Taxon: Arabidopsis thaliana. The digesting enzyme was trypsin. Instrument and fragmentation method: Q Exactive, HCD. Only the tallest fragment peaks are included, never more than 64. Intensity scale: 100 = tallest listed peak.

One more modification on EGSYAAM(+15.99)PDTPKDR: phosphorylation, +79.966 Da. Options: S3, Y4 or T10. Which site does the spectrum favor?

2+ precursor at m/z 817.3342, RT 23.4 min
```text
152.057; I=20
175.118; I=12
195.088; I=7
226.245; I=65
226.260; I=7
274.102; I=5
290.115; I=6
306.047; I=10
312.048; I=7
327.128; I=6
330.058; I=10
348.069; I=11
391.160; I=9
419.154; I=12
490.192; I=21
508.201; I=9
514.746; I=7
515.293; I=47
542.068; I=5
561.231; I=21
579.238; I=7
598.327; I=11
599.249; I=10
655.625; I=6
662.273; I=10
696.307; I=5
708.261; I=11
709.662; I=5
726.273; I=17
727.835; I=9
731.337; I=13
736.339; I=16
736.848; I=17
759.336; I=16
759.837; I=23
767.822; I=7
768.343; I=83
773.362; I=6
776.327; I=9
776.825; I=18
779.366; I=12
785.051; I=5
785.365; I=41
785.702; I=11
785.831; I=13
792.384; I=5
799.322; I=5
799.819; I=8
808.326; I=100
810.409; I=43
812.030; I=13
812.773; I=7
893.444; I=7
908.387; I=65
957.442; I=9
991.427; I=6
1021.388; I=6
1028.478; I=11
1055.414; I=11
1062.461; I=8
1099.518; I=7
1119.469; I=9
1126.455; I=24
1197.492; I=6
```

Localized to T10: EGSYAAM(+15.99)PDT(+79.97)PKDR. Evidence: b7 at 726.273, y7 at 908.387 and y9 at 1126.455. Fits T10. Does not fit Y4. Supporting ion data: b7 at 726.273, y7 at 908.387 and y9 at 1126.455. Fit: T10, not S3.

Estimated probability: 0.99
Fragment annotation:
175.118 → y1
274.102 → b3
290.115 → internal AAM(+15.99)
419.154 → b4-H2O
490.192 → b5-H2O
508.201 → b5
514.746 → y9-H3PO4^2+
515.293 → y4
561.231 → b6-H2O
579.238 → b6
598.327 → y5-H3PO4
599.249 → y10^2+
662.273 → b7-CH4SO
696.307 → y5
708.261 → b7-H2O
726.273 → b7
768.343 → precursor-H3PO4^2+
808.326 → precursor-H2O^2+
810.409 → y7-H3PO4
908.387 → y7
957.442 → y8-H3PO4
991.427 → y8-CH4SO
1021.388 → b10-H3PO4
1028.478 → y9-H3PO4
1055.414 → y8
1062.461 → y9-CH4SO
1099.518 → y10-H3PO4
1126.455 → y9
1197.492 → y10